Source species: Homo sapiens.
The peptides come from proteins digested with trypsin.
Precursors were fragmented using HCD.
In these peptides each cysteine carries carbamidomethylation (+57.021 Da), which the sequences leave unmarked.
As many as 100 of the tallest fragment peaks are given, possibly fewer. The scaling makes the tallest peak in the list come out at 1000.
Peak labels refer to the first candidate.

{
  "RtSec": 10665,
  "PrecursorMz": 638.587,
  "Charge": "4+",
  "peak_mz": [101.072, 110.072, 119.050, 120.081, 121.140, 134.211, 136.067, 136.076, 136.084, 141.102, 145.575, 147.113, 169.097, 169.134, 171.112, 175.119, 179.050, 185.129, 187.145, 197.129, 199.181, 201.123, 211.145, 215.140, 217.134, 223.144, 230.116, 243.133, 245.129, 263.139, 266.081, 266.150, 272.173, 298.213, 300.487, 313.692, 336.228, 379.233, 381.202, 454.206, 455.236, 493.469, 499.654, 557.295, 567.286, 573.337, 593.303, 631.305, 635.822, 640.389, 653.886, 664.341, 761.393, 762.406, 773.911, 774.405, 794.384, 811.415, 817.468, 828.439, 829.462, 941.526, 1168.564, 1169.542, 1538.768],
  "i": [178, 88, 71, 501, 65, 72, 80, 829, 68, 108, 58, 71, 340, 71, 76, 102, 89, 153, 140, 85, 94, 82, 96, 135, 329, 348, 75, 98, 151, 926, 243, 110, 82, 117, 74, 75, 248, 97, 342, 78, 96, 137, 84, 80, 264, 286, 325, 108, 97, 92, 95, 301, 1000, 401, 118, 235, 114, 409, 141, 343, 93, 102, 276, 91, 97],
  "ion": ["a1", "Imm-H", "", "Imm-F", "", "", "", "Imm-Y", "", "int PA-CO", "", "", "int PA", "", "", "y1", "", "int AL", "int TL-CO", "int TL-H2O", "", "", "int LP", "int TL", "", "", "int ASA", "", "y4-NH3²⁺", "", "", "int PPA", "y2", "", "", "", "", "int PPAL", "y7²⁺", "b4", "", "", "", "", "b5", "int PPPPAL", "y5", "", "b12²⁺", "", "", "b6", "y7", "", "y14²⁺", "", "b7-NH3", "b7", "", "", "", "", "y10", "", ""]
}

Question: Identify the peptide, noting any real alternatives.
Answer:
1) QSHTLPFPPPPALPFYPASAYPR | 99%

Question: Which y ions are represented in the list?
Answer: y1, y2, y5, y7, y10 and y14.

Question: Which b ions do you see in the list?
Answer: b4, b5, b6, b7 and b12.